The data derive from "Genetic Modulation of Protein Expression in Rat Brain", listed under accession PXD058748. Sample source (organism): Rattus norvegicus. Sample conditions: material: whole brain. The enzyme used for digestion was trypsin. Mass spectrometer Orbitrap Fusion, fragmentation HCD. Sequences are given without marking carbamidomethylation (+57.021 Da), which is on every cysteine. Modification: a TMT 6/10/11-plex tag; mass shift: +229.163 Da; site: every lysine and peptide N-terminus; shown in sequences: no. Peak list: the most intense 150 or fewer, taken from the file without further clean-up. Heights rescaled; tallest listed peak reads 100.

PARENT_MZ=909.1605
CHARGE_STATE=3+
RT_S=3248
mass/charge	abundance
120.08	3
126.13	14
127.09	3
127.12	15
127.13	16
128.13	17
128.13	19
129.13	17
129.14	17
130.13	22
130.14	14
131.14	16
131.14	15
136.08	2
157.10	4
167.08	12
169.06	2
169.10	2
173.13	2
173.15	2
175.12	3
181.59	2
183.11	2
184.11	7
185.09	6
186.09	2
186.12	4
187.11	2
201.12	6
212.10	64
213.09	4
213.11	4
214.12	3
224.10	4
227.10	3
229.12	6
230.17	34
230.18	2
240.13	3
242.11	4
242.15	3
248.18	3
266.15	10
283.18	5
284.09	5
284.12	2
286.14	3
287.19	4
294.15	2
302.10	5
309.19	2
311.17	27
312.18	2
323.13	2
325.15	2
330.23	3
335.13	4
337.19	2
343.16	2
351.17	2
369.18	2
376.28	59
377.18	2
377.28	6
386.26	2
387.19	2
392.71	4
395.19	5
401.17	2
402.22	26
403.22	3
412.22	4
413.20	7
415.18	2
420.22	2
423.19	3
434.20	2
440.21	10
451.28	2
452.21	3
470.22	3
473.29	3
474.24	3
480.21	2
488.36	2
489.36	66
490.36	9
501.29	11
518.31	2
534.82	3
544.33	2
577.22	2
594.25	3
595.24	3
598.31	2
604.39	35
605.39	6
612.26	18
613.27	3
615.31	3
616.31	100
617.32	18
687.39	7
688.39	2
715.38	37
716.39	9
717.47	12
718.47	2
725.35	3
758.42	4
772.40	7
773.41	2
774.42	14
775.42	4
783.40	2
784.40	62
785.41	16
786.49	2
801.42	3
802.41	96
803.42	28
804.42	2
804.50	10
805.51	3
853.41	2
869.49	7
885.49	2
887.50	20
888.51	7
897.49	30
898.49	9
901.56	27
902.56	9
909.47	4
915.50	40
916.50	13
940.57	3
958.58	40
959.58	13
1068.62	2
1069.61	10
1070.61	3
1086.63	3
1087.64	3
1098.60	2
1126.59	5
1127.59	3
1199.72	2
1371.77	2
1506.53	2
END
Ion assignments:
mz,ion
126.13,reporter ion
127.12,reporter ion
127.13,reporter ion
128.13,reporter ion
128.13,reporter ion
129.13,reporter ion
129.14,reporter ion
130.13,reporter ion
130.14,reporter ion
131.14,reporter ion
131.14,reporter ion
157.10,internal PS-CO
167.08,internal PS-H2O
169.10,internal VS-H2O
173.13,internal SI-CO
183.11,internal SI-H2O
184.11,internal PN-CO
185.09,internal PS
186.09,internal QG
186.12,internal NV-CO
187.11,internal VS
201.12,internal SI
212.10,internal PN
213.11,internal PN M+1
214.12,internal NV
224.10,internal GPS-H2O
229.12,internal VE
230.17,whole tag
242.11,internal GPS
242.15,internal LQ
284.09,internal EGD-H2O
286.14,internal VEG
287.19,b1
302.10,internal EGD
311.17,internal PNV
312.18,internal PNV M+1
325.15,internal NVE-H2O
343.16,internal NVE
376.28,y1
377.28,y1 M+1
401.17,internal VEGD
402.22,b2
403.22,b2 M+1
412.22,internal SIPN
413.20,internal PSLD
415.18,internal EGDL
440.21,internal PNVE
451.28,y6²⁺
473.29,a3
489.36,y2
490.36,y2 M+1
501.29,b3
534.82,y8-H2O²⁺
598.31,b4-H2O
604.39,y3
605.39,y3 M+1
612.26,internal PNVEGD
613.27,internal PNVEGD M+1
616.31,b4
617.32,b4 M+1
687.39,a5
688.39,a5 M+1
715.38,b5
716.39,b5 M+1
717.47,y4
718.47,y4 M+1
774.42,a6
775.42,y20³⁺
784.40,b6-H2O
785.41,b6-H2O M+1
786.49,y5-H2O
802.41,b6
803.42,b6 M+1
804.42,b6 M+2
804.50,y5
805.51,y5 M+1
887.50,a7
888.51,a7 M+1
897.49,b7-H2O
898.49,b7-H2O M+1
901.56,y6
902.56,y6 M+1
915.50,b7
916.50,b7 M+1
940.57,y7-H2O
958.58,y7
959.58,y7 M+1
1068.62,y8-H2O
1069.61,y8-NH3
1070.61,y8-NH3 M+1
1086.63,y8
1087.64,y8 M+1
1098.60,a9
1126.59,b9
1127.59,b9 M+1
1199.72,y9
1371.77,y11
Possible peptides:
1. GDVDVSIPNVEGDLQGPSLDIK [0.99]
Modifications: only the fixed ones; Elemental formula: C113[13C]8H199N27[15N]2O41; Error: +0.3 ppm; Backbone bonds with an ion: 18 of 21; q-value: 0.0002; Neutral mass: 2724.460 Da